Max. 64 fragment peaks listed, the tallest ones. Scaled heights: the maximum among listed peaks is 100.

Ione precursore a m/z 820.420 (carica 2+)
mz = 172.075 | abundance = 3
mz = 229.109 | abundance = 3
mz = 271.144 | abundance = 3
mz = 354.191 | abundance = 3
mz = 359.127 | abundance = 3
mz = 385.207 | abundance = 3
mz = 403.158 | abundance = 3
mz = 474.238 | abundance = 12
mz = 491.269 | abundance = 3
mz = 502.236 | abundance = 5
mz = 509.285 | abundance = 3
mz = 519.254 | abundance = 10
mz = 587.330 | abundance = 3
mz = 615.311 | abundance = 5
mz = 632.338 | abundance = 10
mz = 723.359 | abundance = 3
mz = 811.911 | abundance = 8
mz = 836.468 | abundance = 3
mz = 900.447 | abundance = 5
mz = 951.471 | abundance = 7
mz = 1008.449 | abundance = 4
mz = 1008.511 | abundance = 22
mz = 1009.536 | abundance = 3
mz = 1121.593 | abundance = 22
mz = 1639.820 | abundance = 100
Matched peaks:
m/z 723.359: y6
m/z 951.471: y8
m/z 1008.511: y9
m/z 1121.593: y10
m/z 519.254: b5
m/z 632.338: b6
m/z 403.158: b4-NH3
m/z 502.236: b5-NH3
m/z 615.311: b6-NH3
m/z 900.447: b9-NH3
m/z 811.911: p-NH3++
m/z 1639.820: p
m/z 385.207: int. VIGD
Suggested sequence: FTGNVIGDIVDAQYK
P(correct): 90%
Mods: none | Formula: C74H114N18O24 | Calculated monoisotopic mass: 1638.8253 Da | Matched intensity: 81% | Cleavages seen: 4 of 14 | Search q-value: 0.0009 | Protein: Phosphoserine phosphatase (serB, P0AGB1) | Protein positions: 235-249 | Species: Escherichia coli | Neutral mass: 1638.825 Da | Residues the ladder does not order: F1-V5, D8-I9, V10-K15

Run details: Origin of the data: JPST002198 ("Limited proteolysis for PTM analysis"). Enzymatic digestion was performed using trypsin. The mass spectrometer used for acquisition was TripleTOF 5600.